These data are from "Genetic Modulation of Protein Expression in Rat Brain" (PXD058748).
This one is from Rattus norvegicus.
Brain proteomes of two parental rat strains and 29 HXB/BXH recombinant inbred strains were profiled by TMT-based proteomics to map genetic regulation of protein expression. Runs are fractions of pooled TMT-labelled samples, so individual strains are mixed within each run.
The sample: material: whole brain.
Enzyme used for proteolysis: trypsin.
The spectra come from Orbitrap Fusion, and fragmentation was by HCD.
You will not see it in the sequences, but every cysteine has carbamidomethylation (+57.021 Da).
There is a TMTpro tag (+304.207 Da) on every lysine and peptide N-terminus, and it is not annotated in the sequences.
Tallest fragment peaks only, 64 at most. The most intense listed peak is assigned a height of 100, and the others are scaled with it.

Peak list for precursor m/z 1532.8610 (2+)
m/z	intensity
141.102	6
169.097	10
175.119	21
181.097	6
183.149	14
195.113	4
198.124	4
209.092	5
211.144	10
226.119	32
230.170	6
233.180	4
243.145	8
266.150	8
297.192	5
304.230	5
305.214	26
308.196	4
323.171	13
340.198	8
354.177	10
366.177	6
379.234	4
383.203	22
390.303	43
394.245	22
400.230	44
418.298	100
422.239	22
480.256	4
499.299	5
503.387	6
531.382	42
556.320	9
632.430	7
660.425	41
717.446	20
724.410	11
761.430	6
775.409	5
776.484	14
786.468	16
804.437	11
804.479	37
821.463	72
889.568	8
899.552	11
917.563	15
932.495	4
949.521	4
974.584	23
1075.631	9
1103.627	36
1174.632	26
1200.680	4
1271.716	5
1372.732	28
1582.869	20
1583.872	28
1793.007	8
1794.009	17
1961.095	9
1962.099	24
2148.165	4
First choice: LLEGSLGEPAPLPLPTPQQPPAGVPQR as its M+1 isotope
Conf.: fairly confident
Theoretical neutral mass: 3062.7089 Da
Cleavages seen: 20 of 26
Order not fixed by the main ion series: P11-L12, P13-L14, P15-T16, P17-Q18, P21-A22, P25-Q26
Peaks accounted for: y1 (175.119), y3 (400.230), y4 (499.299), y5 (556.320), y7 (724.410), y8 (821.463), y9 (949.521), y11 (1174.632), y13 (1372.732), y15 (1582.869), y17 (1793.007), y19 (1961.095), b1 (418.298), b2 (531.382), b3 (660.425), b4 (717.446), b5 (804.479), b6 (917.563), b7 (974.584), b8 (1103.627), b9 (1200.680), b10 (1271.716), y3-NH3 (383.203), y8-NH3 (804.437), y9-NH3 (932.495), b5-H2O (786.468), b6-H2O (899.552), a1 (390.303), a2 (503.387), a3 (632.430), a5 (776.484), a6 (889.568), a8 (1075.631), int PA-CO (141.102), int PA (169.097), int PL-CO (183.149), int PP (195.113), int PQ-CO (198.124), int PL (211.144), int PQ (226.119), int PAP (266.150), int PLP (308.196), int QPP (323.171), int PQQ (354.177), int PAPL (379.234), int PPAGV (422.239), whole tag (305.214), y15 iso1 (1583.872), y17 iso1 (1794.009), y19 iso1 (1962.099)